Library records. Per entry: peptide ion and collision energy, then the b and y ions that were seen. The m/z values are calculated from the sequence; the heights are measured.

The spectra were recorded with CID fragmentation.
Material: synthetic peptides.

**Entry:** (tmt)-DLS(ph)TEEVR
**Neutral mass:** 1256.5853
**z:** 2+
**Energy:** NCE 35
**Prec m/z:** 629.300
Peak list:
x:274.187; abundance:100; assignment:y2
x:317.164; abundance:1; assignment:y5^2
x:345.197; abundance:29; assignment:b1
x:400.663; abundance:1; assignment:y6^2
x:403.230; abundance:29; assignment:y3
x:457.205; abundance:5; assignment:y7^2
x:458.281; abundance:14; assignment:b2
x:532.273; abundance:11; assignment:y4
x:633.320; abundance:1; assignment:y5
x:726.327; abundance:2; assignment:b4
x:800.319; abundance:6; assignment:y6
x:855.370; abundance:14; assignment:b5
x:913.403; abundance:11; assignment:y7
x:984.412; abundance:43; assignment:b6
x:1083.481; abundance:15; assignment:b7

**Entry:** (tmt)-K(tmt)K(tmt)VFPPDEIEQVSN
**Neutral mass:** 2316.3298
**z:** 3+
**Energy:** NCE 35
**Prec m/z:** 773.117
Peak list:
x:522.381; abundance:5; assignment:b3^2
x:587.428; abundance:2; assignment:b1
x:595.915; abundance:27; assignment:b4^2
x:644.441; abundance:2; assignment:b5^2
x:692.968; abundance:2; assignment:b6^2
x:750.481; abundance:37; assignment:b7^2
x:815.003; abundance:17; assignment:b8^2
x:871.545; abundance:44; assignment:b9^2
x:936.066; abundance:71; assignment:b10^2
x:1000.095; abundance:100; assignment:b11^2
x:1049.629; abundance:66; assignment:b12^2
x:1093.145; abundance:10; assignment:b13^2
x:1127.521; abundance:5; assignment:y10
x:1190.823; abundance:2; assignment:b4

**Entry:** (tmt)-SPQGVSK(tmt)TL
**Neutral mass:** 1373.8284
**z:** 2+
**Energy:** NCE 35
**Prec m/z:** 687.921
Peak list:
x:317.202; abundance:42; assignment:b1
x:414.255; abundance:1; assignment:b2
x:529.824; abundance:26; assignment:y8^2
x:542.314; abundance:10; assignment:b3
x:571.850; abundance:41; assignment:b7^2
x:590.407; abundance:8; assignment:y3
x:599.335; abundance:11; assignment:b4
x:622.374; abundance:28; assignment:b8^2
x:677.440; abundance:25; assignment:y4
x:698.403; abundance:15; assignment:b5
x:776.508; abundance:7; assignment:y5
x:785.435; abundance:5; assignment:b6
x:833.529; abundance:30; assignment:y6
x:961.588; abundance:4; assignment:y7
x:1058.641; abundance:100; assignment:y8

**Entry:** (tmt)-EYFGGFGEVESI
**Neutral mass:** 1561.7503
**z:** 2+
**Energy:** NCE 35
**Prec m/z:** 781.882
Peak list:
x:348.177; abundance:19; assignment:y3
x:359.213; abundance:9; assignment:b1
x:447.245; abundance:19; assignment:y4
x:522.276; abundance:44; assignment:b2
x:576.288; abundance:9; assignment:y5
x:633.309; abundance:41; assignment:y6
x:669.345; abundance:94; assignment:b3
x:726.366; abundance:53; assignment:b4
x:837.399; abundance:9; assignment:y8
x:894.420; abundance:28; assignment:y9
x:930.456; abundance:75; assignment:b6
x:987.477; abundance:12; assignment:b7
x:1041.489; abundance:19; assignment:y10
x:1116.520; abundance:100; assignment:b8
x:1204.552; abundance:12; assignment:y11
x:1215.588; abundance:91; assignment:b9
x:1344.631; abundance:56; assignment:b10

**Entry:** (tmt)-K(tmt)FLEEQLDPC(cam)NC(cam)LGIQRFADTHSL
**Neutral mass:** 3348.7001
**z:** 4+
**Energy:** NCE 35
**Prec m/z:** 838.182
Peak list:
x:424.294; abundance:1; assignment:b3^2
x:457.241; abundance:4; assignment:y4
x:488.815; abundance:3; assignment:b4^2
x:553.337; abundance:4; assignment:b5^2
x:572.267; abundance:1; assignment:y5
x:617.366; abundance:11; assignment:b6^2
x:673.908; abundance:8; assignment:b7^2
x:731.421; abundance:100; assignment:b8^2
x:779.948; abundance:5; assignment:b9^2
x:790.373; abundance:2; assignment:y7
x:816.402; abundance:1; assignment:y14^2
x:854.119; abundance:3; assignment:b17^3
x:859.963; abundance:2; assignment:b10^2
x:903.142; abundance:4; assignment:b18^3
x:916.984; abundance:3; assignment:b11^2
x:926.821; abundance:11; assignment:b19^3
x:944.943; abundance:28; assignment:y16^2
x:946.474; abundance:3; assignment:y8
x:965.163; abundance:46; assignment:b20^3
x:976.623; abundance:1; assignment:b4
x:997.000; abundance:3; assignment:b12^2
x:998.845; abundance:13; assignment:b21^3
x:1002.457; abundance:1; assignment:y17^2
x:1044.532; abundance:2; assignment:b22^3
x:1053.542; abundance:2; assignment:b13^2
x:1058.999; abundance:2; assignment:y18^2
x:1074.533; abundance:1; assignment:y9
x:1082.053; abundance:3; assignment:b14^2
x:1138.595; abundance:2; assignment:b15^2
x:1244.638; abundance:2; assignment:y11
x:1461.835; abundance:4; assignment:b8

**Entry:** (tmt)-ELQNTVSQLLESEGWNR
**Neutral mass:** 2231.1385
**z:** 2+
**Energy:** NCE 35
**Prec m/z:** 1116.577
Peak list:
x:359.213; abundance:6; assignment:b1
x:472.297; abundance:4; assignment:b2
x:532.263; abundance:10; assignment:y4
x:600.355; abundance:100; assignment:b3
x:616.307; abundance:2; assignment:y10^2
x:661.305; abundance:4; assignment:y5
x:714.398; abundance:58; assignment:b4
x:748.337; abundance:10; assignment:y6
x:815.446; abundance:8; assignment:b5
x:816.902; abundance:2; assignment:y14^2
x:877.380; abundance:6; assignment:y7
x:880.932; abundance:10; assignment:y15^2
x:914.514; abundance:8; assignment:b6
x:937.474; abundance:6; assignment:y16^2
x:990.464; abundance:4; assignment:y8
x:1001.547; abundance:8; assignment:b7
x:1103.548; abundance:6; assignment:y9
x:1129.605; abundance:4; assignment:b8
x:1231.607; abundance:2; assignment:y10
x:1242.689; abundance:6; assignment:b9
x:1318.639; abundance:10; assignment:y11
x:1355.773; abundance:4; assignment:b10
x:1417.707; abundance:6; assignment:y12
x:1484.816; abundance:6; assignment:b11
x:1518.755; abundance:6; assignment:y13
x:1632.798; abundance:4; assignment:y14
x:1700.890; abundance:2; assignment:b13
x:1760.856; abundance:2; assignment:y15
x:1873.940; abundance:4; assignment:y16

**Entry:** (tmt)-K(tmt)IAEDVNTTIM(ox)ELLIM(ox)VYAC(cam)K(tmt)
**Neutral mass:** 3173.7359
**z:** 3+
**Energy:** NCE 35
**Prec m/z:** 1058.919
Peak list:
x:376.276; abundance:17; assignment:y1
x:508.759; abundance:6; assignment:y6^2
x:536.306; abundance:23; assignment:y2
x:557.847; abundance:2; assignment:b6^2
x:565.301; abundance:3; assignment:y7^2
x:587.428; abundance:3; assignment:b1
x:607.344; abundance:25; assignment:y3
x:614.869; abundance:4; assignment:b7^2
x:665.393; abundance:2; assignment:b8^2
x:700.512; abundance:3; assignment:b2
x:715.916; abundance:5; assignment:b9^2
x:742.906; abundance:2; assignment:y10^2
x:770.407; abundance:57; assignment:y4
x:771.549; abundance:19; assignment:b3
x:772.458; abundance:14; assignment:b10^2
x:816.424; abundance:5; assignment:y11^2
x:845.976; abundance:11; assignment:b11^2
x:869.475; abundance:28; assignment:y5
x:872.966; abundance:2; assignment:y12^2
x:900.592; abundance:4; assignment:b4
x:910.497; abundance:31; assignment:b12^2
x:923.490; abundance:3; assignment:y13^2
x:967.039; abundance:90; assignment:b13^2
x:974.014; abundance:4; assignment:y14^2
x:1015.619; abundance:15; assignment:b5
x:1016.511; abundance:63; assignment:y6
x:1023.581; abundance:100; assignment:b14^2
x:1031.035; abundance:26; assignment:y15^2
x:1080.569; abundance:50; assignment:y16^2
x:1114.687; abundance:3; assignment:b6
x:1129.595; abundance:30; assignment:y7
x:1138.083; abundance:1; assignment:y17^2
x:1153.641; abundance:65; assignment:b16^2
x:1203.175; abundance:44; assignment:b17^2
x:1228.730; abundance:3; assignment:b7
x:1242.679; abundance:14; assignment:y8
x:1284.707; abundance:45; assignment:b18^2
x:1320.226; abundance:54; assignment:b19^2
x:1329.778; abundance:7; assignment:b8
x:1355.763; abundance:6; assignment:y9
x:1400.241; abundance:16; assignment:b20^2
x:1430.826; abundance:2; assignment:b9
x:1484.805; abundance:3; assignment:y10
x:1543.910; abundance:3; assignment:b10
x:1631.841; abundance:3; assignment:y11

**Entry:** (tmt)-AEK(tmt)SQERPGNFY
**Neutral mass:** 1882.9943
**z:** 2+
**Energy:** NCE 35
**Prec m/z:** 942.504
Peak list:
x:301.207; abundance:6; assignment:b1
x:430.250; abundance:22; assignment:b2
x:566.324; abundance:13; assignment:b6^2
x:597.267; abundance:28; assignment:y5
x:644.375; abundance:60; assignment:b7^2
x:692.901; abundance:2; assignment:b8^2
x:721.412; abundance:9; assignment:b9^2
x:727.883; abundance:100; assignment:y10^2
x:753.368; abundance:90; assignment:y6
x:778.433; abundance:46; assignment:b10^2
x:787.508; abundance:38; assignment:b3
x:792.404; abundance:25; assignment:y11^2
x:851.967; abundance:47; assignment:b11^2
x:874.540; abundance:14; assignment:b4
x:882.410; abundance:17; assignment:y7
x:1002.598; abundance:23; assignment:b5
x:1010.469; abundance:16; assignment:y8
x:1097.501; abundance:43; assignment:y9
x:1131.641; abundance:89; assignment:b6
x:1287.742; abundance:32; assignment:b7
x:1454.759; abundance:31; assignment:y10
x:1583.802; abundance:14; assignment:y11